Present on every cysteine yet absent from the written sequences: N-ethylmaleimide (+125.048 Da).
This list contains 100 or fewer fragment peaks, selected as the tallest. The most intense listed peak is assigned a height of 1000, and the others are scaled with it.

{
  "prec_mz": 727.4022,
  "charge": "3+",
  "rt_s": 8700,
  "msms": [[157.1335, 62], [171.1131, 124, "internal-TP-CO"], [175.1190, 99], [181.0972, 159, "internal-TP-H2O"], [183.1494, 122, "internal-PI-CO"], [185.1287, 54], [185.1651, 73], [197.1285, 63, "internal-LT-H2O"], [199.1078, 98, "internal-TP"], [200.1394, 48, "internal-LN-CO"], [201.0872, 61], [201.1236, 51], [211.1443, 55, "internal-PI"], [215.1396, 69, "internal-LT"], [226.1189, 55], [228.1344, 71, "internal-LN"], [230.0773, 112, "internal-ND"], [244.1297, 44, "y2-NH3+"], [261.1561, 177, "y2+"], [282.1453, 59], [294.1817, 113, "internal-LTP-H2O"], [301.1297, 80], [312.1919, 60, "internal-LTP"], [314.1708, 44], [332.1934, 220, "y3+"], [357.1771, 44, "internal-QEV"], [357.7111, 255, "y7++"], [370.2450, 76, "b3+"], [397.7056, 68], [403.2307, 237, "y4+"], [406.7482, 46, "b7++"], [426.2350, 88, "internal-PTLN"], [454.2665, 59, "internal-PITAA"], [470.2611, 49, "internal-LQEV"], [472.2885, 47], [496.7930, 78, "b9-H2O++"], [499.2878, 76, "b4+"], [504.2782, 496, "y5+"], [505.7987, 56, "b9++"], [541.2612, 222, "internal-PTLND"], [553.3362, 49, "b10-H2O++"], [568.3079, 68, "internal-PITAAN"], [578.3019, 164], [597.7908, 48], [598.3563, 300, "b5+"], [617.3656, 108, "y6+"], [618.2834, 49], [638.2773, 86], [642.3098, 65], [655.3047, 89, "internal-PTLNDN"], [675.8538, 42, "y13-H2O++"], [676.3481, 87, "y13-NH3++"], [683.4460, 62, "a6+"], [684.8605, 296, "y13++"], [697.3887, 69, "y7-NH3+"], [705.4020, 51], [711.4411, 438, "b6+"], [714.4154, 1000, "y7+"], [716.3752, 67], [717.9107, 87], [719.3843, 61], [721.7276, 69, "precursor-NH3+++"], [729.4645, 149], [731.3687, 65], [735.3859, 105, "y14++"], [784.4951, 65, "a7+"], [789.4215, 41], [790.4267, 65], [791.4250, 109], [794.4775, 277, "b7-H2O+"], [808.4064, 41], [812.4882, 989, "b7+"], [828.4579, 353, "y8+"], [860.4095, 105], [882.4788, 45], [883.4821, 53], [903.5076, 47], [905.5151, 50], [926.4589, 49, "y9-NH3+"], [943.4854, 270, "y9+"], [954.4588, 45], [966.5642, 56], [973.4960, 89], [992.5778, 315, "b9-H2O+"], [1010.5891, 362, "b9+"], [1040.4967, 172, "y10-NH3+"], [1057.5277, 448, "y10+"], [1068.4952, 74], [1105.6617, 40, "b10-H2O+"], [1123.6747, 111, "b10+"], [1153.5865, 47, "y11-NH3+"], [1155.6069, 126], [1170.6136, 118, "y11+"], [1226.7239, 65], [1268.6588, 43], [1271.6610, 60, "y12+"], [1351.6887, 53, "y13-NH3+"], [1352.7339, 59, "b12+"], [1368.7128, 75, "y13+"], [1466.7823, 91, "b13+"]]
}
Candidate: KLQEVLTPTLNDNPITAANK
ID confidence: near certain
PTMs: none; Molecular formula: C95H162N26O32; Precursor error: -0.0 ppm; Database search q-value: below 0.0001; Protein: Nucleoprotein TPR (Mgtor, A1Z8P9); Organism: Drosophila melanogaster; Neutral mass: 2179.185 Da

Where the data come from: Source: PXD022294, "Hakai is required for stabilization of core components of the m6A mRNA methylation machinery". Organism: Drosophila melanogaster. Conditions of this sample: strain: S2R+; material: cells; genotype: control knockdown (lacZ dsRNA). Cleavage enzyme: trypsin. Mass spectrometer Q Exactive Plus, fragmentation HCD.